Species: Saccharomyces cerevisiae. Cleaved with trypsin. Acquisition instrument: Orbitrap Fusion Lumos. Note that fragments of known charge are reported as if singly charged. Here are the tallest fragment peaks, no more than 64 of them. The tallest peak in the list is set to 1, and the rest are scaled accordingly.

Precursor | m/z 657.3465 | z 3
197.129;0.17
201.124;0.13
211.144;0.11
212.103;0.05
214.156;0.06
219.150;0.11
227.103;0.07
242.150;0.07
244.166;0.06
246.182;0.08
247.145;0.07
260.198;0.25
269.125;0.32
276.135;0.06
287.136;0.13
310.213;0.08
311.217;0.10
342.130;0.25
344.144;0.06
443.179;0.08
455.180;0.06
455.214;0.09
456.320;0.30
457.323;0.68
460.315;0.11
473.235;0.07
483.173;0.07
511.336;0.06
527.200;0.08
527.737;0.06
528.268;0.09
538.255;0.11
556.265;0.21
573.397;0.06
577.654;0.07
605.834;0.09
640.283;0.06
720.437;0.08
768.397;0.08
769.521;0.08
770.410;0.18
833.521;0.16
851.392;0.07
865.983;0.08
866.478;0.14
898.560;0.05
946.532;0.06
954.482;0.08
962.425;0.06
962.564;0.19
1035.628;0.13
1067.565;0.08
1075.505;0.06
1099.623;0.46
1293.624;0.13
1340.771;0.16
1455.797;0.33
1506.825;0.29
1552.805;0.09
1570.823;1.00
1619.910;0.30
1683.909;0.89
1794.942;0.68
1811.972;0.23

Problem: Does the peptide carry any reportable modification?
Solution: Yes, modified as follows: oxidation on M12.

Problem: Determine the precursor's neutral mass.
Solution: It comes to 1969.018 Da, via (m/z − 1.00728) × 3.

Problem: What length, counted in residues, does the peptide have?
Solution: It has 17 residues.

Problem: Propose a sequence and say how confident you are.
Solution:
1. GTQLDDLQHELM(+15.99)ISIIK (firm, 99%)

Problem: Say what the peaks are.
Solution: 201.124 int. IS, 214.156 int. QL-28, 242.150 int. QL, 260.198 y2, 269.125 b3-18, 287.136 b3, 344.144 int. LDD, 460.315 y4, 573.397 y5, 605.834 y10-17^2+, 720.437 y6, 769.521 y7-64, 833.521 y7, 898.560 y8-64, 962.564 y8, 1035.628 y9-64, 1099.623 y9, 1340.771 y11, 1455.797 y12, 1506.825 y13-64, 1552.805 y13-18, 1570.823 y13, 1619.910 y14-64, 1683.909 y14, 1794.942 y15-17, 1811.972 y15